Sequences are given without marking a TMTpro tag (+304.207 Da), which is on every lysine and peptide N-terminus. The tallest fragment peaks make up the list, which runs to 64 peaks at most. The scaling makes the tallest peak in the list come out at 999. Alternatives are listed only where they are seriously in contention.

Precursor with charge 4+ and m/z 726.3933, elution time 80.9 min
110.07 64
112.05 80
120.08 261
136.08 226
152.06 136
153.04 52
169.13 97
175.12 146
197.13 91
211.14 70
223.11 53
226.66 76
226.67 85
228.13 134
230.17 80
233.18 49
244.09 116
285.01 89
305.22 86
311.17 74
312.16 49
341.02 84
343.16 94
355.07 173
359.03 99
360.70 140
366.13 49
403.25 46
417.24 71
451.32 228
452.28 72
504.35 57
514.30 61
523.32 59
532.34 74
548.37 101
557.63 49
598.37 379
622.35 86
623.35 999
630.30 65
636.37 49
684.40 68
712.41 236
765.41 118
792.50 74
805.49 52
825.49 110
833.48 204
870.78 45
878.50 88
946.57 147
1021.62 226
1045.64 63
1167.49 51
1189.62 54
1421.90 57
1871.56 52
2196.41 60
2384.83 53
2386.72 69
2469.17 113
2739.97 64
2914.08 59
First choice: FGNPLLVQDVESYDPVLNPVLNR 90%
Mods: only the fixed ones
Protein match: Cytoplasmic dynein 1 heavy chain 1 (DYNC1H1, Q14204)
Protein's organism: Homo sapiens
Residues whose order the peaks leave open: G2-N3, P4-L5, Q8-D14, P15-V16, P19-N22
Annotation: 120.08 -> imm. F; 136.08 -> imm. Y; 169.13 -> internal PV-CO; 175.12 -> y1; 197.13 -> internal PV; 211.14 -> internal PL; 228.13 -> internal VQ; 244.09 -> internal QD; 305.22 -> intact tag; 311.17 -> internal NPV; 312.16 -> internal DPV; 343.16 -> internal VQD; 366.13 -> internal SYD; 452.28 -> b1; 598.37 -> y5; 623.35 -> b3; 712.41 -> y6; 805.49 -> a5; 825.49 -> y7; 833.48 -> b5; 946.57 -> b6; 1021.62 -> y9; 1045.64 -> b7

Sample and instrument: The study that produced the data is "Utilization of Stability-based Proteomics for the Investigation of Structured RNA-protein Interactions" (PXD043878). This sample is of Homo sapiens origin. Conditions of this sample: strain: LNCaP; material: nuclear lysate. The proteins underwent trypsin digestion. MS2 spectra: HCD, acquired on Orbitrap Exploris 480.